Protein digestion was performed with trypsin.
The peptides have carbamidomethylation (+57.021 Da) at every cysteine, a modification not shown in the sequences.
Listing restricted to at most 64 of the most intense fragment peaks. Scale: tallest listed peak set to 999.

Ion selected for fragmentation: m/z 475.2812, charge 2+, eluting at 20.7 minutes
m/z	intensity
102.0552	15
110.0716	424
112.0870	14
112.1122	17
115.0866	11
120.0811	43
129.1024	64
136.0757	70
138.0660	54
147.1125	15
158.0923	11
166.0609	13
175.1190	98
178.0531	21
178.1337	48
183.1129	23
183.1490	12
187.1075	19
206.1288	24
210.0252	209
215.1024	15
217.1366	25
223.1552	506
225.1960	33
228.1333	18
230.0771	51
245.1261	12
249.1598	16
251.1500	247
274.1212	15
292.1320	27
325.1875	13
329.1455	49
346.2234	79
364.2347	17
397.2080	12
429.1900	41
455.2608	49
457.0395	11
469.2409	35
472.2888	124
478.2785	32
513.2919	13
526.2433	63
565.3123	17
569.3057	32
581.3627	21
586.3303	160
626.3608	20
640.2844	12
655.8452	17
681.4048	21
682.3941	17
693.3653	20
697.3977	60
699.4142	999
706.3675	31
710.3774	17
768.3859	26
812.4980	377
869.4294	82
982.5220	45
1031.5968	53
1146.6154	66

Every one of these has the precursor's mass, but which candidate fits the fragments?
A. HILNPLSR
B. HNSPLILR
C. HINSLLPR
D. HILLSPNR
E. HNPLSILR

A, namely HILNPLSR. For the b and y ions, the match counts are 8 for A, 2 for B, 5 for C, 6 for D and 2 for E.

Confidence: high, 99%
Peaks accounted for: 175.1190 -> y1; 472.2888 -> y4; 586.3303 -> y5; 699.4142 -> y6; 812.4980 -> y7; 251.1500 -> b2; 364.2347 -> b3; 478.2785 -> b4; 158.0923 -> y1-NH3; 245.1261 -> y2-NH3; 455.2608 -> y4-NH3; 228.1333 -> y4-NH3++; 569.3057 -> y5-NH3; 681.4048 -> y6-H2O; 682.3941 -> y6-NH3; 346.2234 -> b3-H2O; 223.1552 -> a2; 325.1875 -> internal LNP; 110.0716 -> H immonium; 112.0870 -> R-NH3 immonium